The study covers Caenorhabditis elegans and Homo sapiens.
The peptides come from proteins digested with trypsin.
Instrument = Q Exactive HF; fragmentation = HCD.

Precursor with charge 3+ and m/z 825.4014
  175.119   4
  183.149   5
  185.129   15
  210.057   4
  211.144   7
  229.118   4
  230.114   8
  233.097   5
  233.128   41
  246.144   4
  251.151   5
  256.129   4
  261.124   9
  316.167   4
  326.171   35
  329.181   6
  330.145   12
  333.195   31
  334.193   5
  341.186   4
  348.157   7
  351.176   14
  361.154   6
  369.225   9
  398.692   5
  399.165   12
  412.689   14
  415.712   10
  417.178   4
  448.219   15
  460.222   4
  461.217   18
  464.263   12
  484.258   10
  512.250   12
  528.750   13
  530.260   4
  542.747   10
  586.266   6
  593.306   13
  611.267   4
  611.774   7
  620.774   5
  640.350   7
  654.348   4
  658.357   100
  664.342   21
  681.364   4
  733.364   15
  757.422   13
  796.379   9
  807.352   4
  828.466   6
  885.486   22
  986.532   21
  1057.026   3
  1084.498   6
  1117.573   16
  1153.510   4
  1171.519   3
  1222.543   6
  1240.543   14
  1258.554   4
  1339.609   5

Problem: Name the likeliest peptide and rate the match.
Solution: NVHLEAC(cam)PYSSVMTGAVPLDWK [0.99]

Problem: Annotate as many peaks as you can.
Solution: internal PL-CO 183.149, internal PL 211.144, internal LD 229.118, internal TGA 230.114, internal MT 233.097, internal PY-CO 233.128, internal HL 251.151, internal PY 261.124, y(2)-NH3 316.167, internal PLD 326.171, internal TGAV 329.181, internal PYS-H2O 330.145, y(2) 333.195, internal PYS 348.157, b(3) 351.176, internal MTGA 361.154, b(7)(2+) 412.689, y(3) 448.219, b(8)(2+) 461.217, b(4) 464.263, internal PLDW 512.250, b(9)(2+) 542.747, b(10)(2+) 586.266, b(5) 593.306, b(11)-H2O(2+) 620.774, y(5)-H2O 640.350, y(5) 658.357, b(6) 664.342, y(6) 757.422, b(7)-NH3 807.352, y(7) 828.466, y(8) 885.486, y(9) 986.532, b(9) 1084.498, y(10) 1117.573, b(10)-H2O 1153.510, b(10) 1171.519, b(11)-H2O 1240.543, b(11) 1258.554, b(12)-H2O 1339.609

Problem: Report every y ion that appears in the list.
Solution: y2, y3, y5, y6, y7, y8, y9 and y10.

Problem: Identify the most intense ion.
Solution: m/z 658.357, ion y(5), the last 5 residues (PLDWK), charge 1+.